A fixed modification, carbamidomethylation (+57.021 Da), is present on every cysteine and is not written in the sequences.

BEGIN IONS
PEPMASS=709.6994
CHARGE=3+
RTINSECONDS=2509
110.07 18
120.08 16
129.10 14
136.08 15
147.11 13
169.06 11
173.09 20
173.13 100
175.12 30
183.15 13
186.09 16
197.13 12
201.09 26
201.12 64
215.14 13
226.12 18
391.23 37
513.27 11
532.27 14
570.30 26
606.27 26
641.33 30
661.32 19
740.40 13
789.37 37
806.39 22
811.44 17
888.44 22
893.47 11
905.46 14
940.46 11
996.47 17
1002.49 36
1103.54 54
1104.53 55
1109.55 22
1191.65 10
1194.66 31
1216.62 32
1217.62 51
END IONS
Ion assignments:
y_2-NH3 201.12
y_6 606.27
b_2 201.09
y_8 806.39
b_11 1109.55
a_2 173.09
b_10 996.47
y_9 905.46
y_1-H2O 129.10
y_1 147.11
Hits:
#1 AEAADLRPGDIIVSIN(deam)GESAK	80%
#2 anything else	20%
Neutral mass: 2126.076 Da

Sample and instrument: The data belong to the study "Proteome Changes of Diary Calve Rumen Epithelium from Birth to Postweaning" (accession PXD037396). Derived from Bos taurus. Recorded for this sample: strain: Holstein; material: rumen epithelium. The digesting enzyme was trypsin. Tandem mass spectra were obtained on Q Exactive HF by means of HCD fragmentation.